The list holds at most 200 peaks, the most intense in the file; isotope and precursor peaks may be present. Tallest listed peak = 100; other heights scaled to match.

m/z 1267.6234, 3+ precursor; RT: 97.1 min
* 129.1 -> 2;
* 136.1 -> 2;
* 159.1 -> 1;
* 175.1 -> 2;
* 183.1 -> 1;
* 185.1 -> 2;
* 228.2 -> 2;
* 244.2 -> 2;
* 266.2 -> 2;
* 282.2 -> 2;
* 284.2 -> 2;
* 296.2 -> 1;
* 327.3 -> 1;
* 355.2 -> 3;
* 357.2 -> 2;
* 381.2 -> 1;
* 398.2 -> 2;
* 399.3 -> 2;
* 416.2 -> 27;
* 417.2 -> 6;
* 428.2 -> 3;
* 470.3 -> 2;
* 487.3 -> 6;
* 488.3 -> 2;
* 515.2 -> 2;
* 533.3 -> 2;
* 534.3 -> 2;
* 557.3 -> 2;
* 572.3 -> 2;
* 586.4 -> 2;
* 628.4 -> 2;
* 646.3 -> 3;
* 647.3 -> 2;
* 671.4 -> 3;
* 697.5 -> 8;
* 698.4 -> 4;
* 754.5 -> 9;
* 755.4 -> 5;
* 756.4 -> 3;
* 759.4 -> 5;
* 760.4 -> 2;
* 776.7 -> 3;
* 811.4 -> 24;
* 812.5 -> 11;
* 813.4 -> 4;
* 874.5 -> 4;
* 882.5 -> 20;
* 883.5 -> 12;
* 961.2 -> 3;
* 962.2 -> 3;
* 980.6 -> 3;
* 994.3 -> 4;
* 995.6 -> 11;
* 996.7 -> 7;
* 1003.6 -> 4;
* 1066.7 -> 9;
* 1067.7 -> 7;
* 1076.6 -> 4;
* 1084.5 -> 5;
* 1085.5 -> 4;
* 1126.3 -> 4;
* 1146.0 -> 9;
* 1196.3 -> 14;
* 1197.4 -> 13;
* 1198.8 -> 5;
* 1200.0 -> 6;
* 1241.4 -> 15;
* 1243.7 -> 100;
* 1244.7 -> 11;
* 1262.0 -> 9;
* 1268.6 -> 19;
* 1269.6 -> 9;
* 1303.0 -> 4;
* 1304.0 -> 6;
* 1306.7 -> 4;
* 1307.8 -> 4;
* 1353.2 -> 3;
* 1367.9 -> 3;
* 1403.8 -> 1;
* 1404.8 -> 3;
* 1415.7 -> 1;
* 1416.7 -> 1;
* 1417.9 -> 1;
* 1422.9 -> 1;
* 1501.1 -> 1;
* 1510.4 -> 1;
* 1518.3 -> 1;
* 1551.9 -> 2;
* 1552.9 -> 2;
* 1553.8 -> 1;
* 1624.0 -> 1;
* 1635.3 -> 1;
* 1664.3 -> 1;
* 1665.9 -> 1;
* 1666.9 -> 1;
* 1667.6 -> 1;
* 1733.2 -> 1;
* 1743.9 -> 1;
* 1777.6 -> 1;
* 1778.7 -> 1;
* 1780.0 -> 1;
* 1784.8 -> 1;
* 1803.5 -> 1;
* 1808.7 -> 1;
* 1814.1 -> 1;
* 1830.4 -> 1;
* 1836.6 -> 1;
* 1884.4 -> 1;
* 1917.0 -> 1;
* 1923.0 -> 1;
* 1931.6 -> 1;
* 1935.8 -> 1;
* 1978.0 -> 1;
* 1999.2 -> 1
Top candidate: SRLASMLDSDTEGEGDIGSTINPSVAMAIAGGPLAPGSR, probability 0.99
Precursor error: +3.3 ppm
Species: Mus musculus
Neutral mass: 3799.848 Da
Residues the ladder does not order: S1-A4, S5-M6, S9-D10, T11-E12, G13-N22, P23-S24, V25-M27, P33-L34, P36-R39
Ion assignments:
416.2: y4
811.4: y9
882.5: y10
883.5: y10+i
812.5: y9+i
995.6: y11
1066.7: y12
754.5: y8
1146.0: y25-H2O²⁺
1262.0: precursor-H2O³⁺
697.5: y7
996.7: y11+i
1067.7: y12+i
417.2: y4+i
487.3: y5
755.4: y8+i
759.4: b7
874.5: b8
1306.7: b12
1076.6: b10
698.4: y7+i
1367.9: y15
646.3: b6
428.2: b4
776.7: y17²⁺
488.3: y5+i
1552.9: b32²⁺
760.4: b7+i
399.3: y4-NH3
470.3: y5-NH3
647.3: b6+i

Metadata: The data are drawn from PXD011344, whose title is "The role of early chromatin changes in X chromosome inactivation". This sample is of Mus musculus origin. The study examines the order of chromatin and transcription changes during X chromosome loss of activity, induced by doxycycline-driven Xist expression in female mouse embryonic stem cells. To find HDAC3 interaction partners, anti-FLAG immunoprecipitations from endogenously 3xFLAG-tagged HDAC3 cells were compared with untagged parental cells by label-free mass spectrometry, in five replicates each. The digest was prepared with trypsin. Acquisition details: instrument Orbitrap Fusion, fragmentation HCD. Fragments were measured at unit resolution, so match them within 0.5 m/z.